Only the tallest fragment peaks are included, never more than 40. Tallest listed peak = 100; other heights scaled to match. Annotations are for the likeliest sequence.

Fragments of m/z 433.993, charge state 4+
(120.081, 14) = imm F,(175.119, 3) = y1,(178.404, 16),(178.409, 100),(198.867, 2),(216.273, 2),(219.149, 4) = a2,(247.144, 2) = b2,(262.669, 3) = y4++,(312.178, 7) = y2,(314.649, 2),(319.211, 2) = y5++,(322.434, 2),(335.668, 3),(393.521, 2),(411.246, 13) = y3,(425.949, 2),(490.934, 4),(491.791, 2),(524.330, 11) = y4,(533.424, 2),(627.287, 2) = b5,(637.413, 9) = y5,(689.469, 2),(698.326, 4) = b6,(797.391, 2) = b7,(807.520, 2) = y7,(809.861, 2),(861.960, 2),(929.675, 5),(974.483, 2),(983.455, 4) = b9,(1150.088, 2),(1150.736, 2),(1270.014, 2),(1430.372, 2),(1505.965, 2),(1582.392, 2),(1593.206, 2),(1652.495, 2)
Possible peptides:
1. FVQHDAVEGILIVHR: 99%
Monoisotopic mass: 1731.9420 Da | Cleavages seen: 11 of 14 | Protein match: SHC SH2 domain-binding protein 1 (SHCBP1, Q8NEM2) | Organism: Homo sapiens | Observed mass: 1731.943 Da

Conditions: Species sampled: Homo sapiens. Sample details: strain: U2OS; material: cells; genotype: DMXL1-mNeonGreen tagged; extract: anti-mNeonGreen immunoprecipitate, DSSO cross-linked peptides. The enzyme used for digestion was trypsin. The mass spectrometer used was Orbitrap Fusion Lumos, with HCD as the fragmentation method.